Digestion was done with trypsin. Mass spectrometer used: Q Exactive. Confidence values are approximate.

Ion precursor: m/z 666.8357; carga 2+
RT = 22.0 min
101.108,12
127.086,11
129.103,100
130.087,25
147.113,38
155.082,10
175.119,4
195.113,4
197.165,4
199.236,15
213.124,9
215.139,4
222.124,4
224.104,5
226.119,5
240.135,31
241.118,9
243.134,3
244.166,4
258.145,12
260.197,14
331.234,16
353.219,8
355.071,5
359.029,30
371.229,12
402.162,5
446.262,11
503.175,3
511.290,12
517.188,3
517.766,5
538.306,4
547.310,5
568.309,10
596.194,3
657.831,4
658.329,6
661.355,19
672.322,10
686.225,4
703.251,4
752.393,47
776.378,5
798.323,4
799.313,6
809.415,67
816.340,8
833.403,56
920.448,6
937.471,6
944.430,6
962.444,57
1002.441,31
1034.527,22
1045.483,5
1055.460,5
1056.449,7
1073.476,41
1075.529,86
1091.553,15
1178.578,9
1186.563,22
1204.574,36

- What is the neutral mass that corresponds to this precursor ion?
  A neutral mass of 1331.657 Da follows from (m/z − 1.00728) × 2.

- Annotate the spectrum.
  a_1	101.108
y_1-H2O	129.103
y_1-NH3	130.087
y_1	147.113
EL-CO internal	215.139
b_2-H2O	240.135
b_2-NH3	241.118
EL internal	243.134
b_2	258.145
y_2	260.197
y_3	331.234
b_3-H2O	353.219
b_3	371.229
NTDA internal	402.162
y_4	446.262
y_5	547.310
precursor-H2O²⁺	657.831
precursor-NH3²⁺	658.329
y_6	661.355
b_6	672.322
y_7	776.378
y_8	833.403
y_9-H2O	944.430
y_9	962.444
b_9	1002.441
a_10	1045.483
b_10-H2O	1055.460
b_10-NH3	1056.449
b_10	1073.476
y_10	1075.529
b_11	1186.563
y_11	1204.574

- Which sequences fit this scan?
  KELEGDNTDAIK
Confidence in the match: 0.99

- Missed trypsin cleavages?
  After K1; 1 in total.